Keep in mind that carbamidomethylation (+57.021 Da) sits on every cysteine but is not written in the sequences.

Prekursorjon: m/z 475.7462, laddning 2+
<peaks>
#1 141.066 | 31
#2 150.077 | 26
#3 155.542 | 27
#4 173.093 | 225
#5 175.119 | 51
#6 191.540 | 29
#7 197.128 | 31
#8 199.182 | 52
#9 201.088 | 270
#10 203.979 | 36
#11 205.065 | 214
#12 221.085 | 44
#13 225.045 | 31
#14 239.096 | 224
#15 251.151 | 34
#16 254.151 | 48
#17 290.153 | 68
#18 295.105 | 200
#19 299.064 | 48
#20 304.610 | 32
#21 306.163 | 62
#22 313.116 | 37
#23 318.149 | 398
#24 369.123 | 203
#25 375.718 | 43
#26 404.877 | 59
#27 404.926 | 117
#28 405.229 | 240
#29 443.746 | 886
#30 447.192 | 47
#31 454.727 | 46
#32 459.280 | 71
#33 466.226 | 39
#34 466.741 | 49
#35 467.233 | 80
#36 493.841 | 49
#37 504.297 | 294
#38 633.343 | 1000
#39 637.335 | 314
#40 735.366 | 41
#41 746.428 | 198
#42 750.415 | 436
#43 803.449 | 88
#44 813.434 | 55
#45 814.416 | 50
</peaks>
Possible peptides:
1. M(ox)GIEVVMR 0.99
Precursor mass error: +5.6 ppm; Share of listed intensity explained: 57%; Bond coverage: 7 of 7; Residues the ladder does not order: none
Ion assignments:
| m/z | ion |
|---|---|
| 633.343 | y(5) |
| 443.746 | prec-CH4SO^2 |
| 318.149 | b(3) |
| 504.297 | y(4) |
| 405.229 | y(3) |
| 205.065 | b(2) |
| 746.428 | y(6) |
| 803.449 | y(7) |
| 467.233 | prec-NH3^2 |
| 290.153 | a(3) |
| 306.163 | y(2) |
| 175.119 | y(1) |
| 466.741 | prec-H2O^2 |
| 254.151 | b(3)-CH4SO |
| 447.192 | b(4) |
| 141.066 | b(2)-CH4SO |

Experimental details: The origin of the sample is Homo sapiens. Proteins were subjected to digestion with trypsin. Spectra were acquired by HCD fragmentation.